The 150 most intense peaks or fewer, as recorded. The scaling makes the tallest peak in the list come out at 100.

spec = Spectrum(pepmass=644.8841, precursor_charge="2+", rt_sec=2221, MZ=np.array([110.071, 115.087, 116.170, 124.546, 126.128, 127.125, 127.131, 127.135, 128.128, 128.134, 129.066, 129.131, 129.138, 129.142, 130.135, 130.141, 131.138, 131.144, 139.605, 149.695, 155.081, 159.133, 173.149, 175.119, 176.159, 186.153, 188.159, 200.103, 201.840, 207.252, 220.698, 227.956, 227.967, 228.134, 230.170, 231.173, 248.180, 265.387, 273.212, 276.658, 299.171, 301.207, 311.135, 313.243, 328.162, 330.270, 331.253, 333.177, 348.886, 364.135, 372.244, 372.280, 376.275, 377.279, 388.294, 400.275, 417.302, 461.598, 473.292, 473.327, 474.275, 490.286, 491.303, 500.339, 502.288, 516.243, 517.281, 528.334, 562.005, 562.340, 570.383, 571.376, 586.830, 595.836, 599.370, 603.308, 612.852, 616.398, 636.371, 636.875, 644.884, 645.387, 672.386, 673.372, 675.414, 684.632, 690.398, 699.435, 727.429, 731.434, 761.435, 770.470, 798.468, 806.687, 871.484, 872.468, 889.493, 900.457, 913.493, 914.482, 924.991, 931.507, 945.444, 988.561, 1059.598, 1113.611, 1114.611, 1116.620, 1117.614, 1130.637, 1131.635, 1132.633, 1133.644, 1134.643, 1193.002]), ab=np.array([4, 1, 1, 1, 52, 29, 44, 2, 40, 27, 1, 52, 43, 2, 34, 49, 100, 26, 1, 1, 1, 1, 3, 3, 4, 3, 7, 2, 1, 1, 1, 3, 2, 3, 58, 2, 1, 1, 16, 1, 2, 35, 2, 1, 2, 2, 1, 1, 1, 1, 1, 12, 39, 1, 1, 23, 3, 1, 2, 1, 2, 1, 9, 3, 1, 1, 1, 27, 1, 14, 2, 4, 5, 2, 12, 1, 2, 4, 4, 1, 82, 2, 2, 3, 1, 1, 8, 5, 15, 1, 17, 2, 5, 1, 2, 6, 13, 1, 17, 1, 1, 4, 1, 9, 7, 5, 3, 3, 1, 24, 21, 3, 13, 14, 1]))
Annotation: 126.128 tag reporter, 127.125 tag reporter, 127.131 tag reporter, 127.135 tag reporter, 128.128 tag reporter, 128.134 tag reporter, 129.131 tag reporter, 129.138 tag reporter, 129.142 tag reporter, 130.135 tag reporter, 130.141 tag reporter, 131.138 tag reporter, 131.144 tag reporter, 200.103 internal-QA, 228.134 internal-VQ, 230.170 cleaved tag, 231.173 cleaved tag isotope, 273.212 a(1), 299.171 internal-VQA, 301.207 b(1), 328.162 internal-QAQ, 372.280 a(2), 376.275 y(1), 377.279 y(1) isotope, 400.275 b(2), 473.292 y(2)-H2O, 474.275 y(2)-NH3, 491.303 y(2), 500.339 a(3), 528.334 b(3), 562.340 y(3), 571.376 a(4), 599.370 b(4), 636.371 precursor-NH3^2, 636.875 precursor-NH3^2 isotope, 644.884 precursor^2, 645.387 precursor^2 isotope, 672.386 y(4)-H2O, 673.372 y(4)-NH3, 690.398 y(4), 699.435 a(5), 727.429 b(5), 761.435 y(5), 770.470 a(6), 798.468 b(6), 871.484 y(6)-H2O, 872.468 y(6)-NH3, 889.493 y(6), 913.493 b(7), 988.561 y(7)
Ranked matches:
1) (tmt)-AVQAQADK(tmt) 99%
Formula: C50[13C]8H99N13[15N]2O17
Calculated mass: 1287.7552 Da
Mass error: -1.2 ppm
Matched intensity: 83%
Bonds covered: 7 of 7
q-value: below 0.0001
Protein: Methionine--tRNA ligase, cytoplasmic (MetRS, A1ZBE9)
Protein positions: 831-838

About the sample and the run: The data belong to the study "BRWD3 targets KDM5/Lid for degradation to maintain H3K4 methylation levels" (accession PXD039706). Derived from Drosophila melanogaster. The sample: material: embryos; time: 18-24 h after egg laying; extract: anti-HA immunoprecipitation; mixed conditions: BRWD3-HA IP and Oregon-R control IP, 3 replicates each. enzyme=trypsin. These are HCD spectra acquired on Orbitrap Fusion.